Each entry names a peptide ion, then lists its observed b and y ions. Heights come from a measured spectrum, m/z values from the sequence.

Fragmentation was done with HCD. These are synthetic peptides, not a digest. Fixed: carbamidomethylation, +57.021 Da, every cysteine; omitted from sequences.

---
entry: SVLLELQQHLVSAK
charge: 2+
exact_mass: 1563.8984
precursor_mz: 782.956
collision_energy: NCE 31
mz_values: [147.113, 187.108, 300.192, 305.182, 404.250, 633.364, 654.393, 689.906, 783.461, 910.510, 1023.595, 1048.579, 1152.637, 1265.721]
intensity_values: [2, 7, 10, 5, 2, 1, 4, 5, 100, 5, 7, 2, 8, 5]
label: ["y1", "b2", "b3", "y3", "y4", "y11^2", "y6", "y12^2", "b7", "y8", "y9", "b9", "y10", "y11"]

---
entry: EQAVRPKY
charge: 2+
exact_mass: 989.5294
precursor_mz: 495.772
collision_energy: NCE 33
mz_values: [182.081, 258.108, 310.176, 329.146, 331.703, 367.221, 405.235, 407.229, 431.251, 563.330, 584.315, 662.398, 733.436, 809.463, 861.494]
intensity_values: [18, 12, 4, 3, 4, 7, 9, 12, 3, 33, 4, 31, 100, 9, 3]
label: ["y1", "b2", "y2", "b3", "y5^2", "y6^2", "b7^2", "y3", "y7^2", "y4", "b5", "y5", "y6", "b7", "y7"]

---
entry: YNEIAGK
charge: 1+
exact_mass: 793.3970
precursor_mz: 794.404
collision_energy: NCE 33
mz_values: [147.113, 204.134, 275.171, 278.114, 388.255, 407.156, 517.298, 520.240, 591.277, 631.341, 648.299]
intensity_values: [6, 16, 47, 53, 21, 100, 10, 12, 4, 5, 1]
label: ["y1", "y2", "y3", "b2", "y4", "b3", "y5", "b4", "b5", "y6", "b6"]